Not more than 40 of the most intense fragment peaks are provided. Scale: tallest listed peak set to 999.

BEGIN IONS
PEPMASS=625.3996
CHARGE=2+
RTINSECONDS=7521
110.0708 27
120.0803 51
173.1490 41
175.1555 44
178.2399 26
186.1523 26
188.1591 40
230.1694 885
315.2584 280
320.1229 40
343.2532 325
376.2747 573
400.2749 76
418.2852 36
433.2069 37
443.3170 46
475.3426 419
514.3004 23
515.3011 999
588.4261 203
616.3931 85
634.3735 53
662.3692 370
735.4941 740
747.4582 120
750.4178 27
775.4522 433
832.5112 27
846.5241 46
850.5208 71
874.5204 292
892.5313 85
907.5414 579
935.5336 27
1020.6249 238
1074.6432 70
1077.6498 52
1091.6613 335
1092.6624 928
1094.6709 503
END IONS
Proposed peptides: {"[+229.1629]-IGDFIVK[+229.1629]": "likely, 70%", "[+229.1629]-IGDFLVK[+229.1629]": "long shot, 30%"}
The I/L forms fit the peaks equally well.
Precursor neutral mass: 1248.785 Da
Assignments for the leading candidate: 120.08 -> F immonium; 230.17 -> intact tag; 315.26 -> a(1); 320.12 -> internal GDF; 343.25 -> b(1); 376.27 -> y(1); 400.27 -> b(2); 433.21 -> internal GDFI; 475.34 -> y(2); 515.30 -> b(3); 588.43 -> y(3); 616.39 -> p-H2O 2+; 634.37 -> a(4); 662.37 -> b(4); 735.49 -> y(4); 747.46 -> a(5); 775.45 -> b(5); 832.51 -> y(5)-H2O; 846.52 -> a(6); 850.52 -> y(5); 874.52 -> b(6); 907.54 -> y(6)

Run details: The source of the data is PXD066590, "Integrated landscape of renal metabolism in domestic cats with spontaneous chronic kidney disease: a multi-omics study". Origin (species): Felis catus. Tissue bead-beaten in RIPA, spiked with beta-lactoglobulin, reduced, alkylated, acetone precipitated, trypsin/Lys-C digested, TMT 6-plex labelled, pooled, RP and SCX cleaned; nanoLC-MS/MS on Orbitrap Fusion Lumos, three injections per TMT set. Conditions of this sample: material: kidney cortex. Peptides were generated by digestion with trypsin. Measured on Orbitrap Fusion Lumos.